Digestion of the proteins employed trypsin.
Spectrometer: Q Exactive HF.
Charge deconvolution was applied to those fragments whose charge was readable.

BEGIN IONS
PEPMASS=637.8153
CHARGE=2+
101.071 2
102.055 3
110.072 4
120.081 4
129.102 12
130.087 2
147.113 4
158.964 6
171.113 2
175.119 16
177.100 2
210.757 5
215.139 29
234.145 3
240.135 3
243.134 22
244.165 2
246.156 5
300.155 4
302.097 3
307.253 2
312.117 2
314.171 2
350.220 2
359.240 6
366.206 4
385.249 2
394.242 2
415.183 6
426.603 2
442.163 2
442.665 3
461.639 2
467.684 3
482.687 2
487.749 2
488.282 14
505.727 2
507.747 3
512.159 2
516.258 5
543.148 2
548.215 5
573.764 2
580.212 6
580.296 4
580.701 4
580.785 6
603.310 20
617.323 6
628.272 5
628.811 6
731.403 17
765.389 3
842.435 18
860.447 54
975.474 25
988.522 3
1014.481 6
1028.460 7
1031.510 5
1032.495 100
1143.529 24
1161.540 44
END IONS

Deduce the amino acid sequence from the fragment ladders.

Precursor: m/z 637.8153; charge: 2+; neutral mass: 1273.616 Da.

y series, read from the C-terminus, beginning at water plus a proton (19.018):
y1 175.119: +156.101 = R
y2 246.156: +71.037 = A
y3 359.240: +113.084 = L/I
y4 488.282: +129.042 = E
y5 603.310: +115.028 = D
y6 731.403: +128.093 = K
y7 860.447: +129.044 = E
y8 975.474: +115.027 = maybe D
y9 1032.495: +57.021 = G
y10 1161.540: +129.045 = E
Interval from the last y ion to the full peptide (MH+): 113.08 = L/I

Starting from a proton (1.007), the b series reads from the N-terminus:
b2 243.134: +242.127 = a gap, perhaps E + L/I, or K + N
b3 300.155: +57.021 = G
b4 415.183: +115.028 = maybe D

These singly charged ions give only part of the sequence: LEG[115.028 Da]EKDELAR. Each L may be isoleucine.

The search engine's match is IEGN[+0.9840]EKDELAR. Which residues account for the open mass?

115.028 = N[+0.9840] (calculated 115.027)
The peptide's calculated mass is 1273.615 Da.

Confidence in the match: very strong, 99%
Peaks accounted for:
| m/z | ion |
|---|---|
| 1032.495 | y9 |
| 860.447 | y7 |
| 1161.540 | y10 |
| 215.139 | a2 |
| 975.474 | y8 |
| 1143.529 | y10-H2O |
| 243.134 | b2 |
| 603.310 | y5 |
| 842.435 | y7-H2O |
| 731.403 | y6 |
| 175.119 | y1 |
| 488.282 | y4 |
| 628.811 | precursor-H2O 2+ |
| 359.240 | y3 |
| 415.183 | b4 |
| 1014.481 | y9-H2O |
| 246.156 | y2 |
| 300.155 | b3 |
| 366.206 | y6 2+ |
| 102.055 | imm(E) |
| 302.097 | EGN[+0.9840] internal |
| 507.747 | y9-H2O 2+ |
| 314.171 | ELA internal |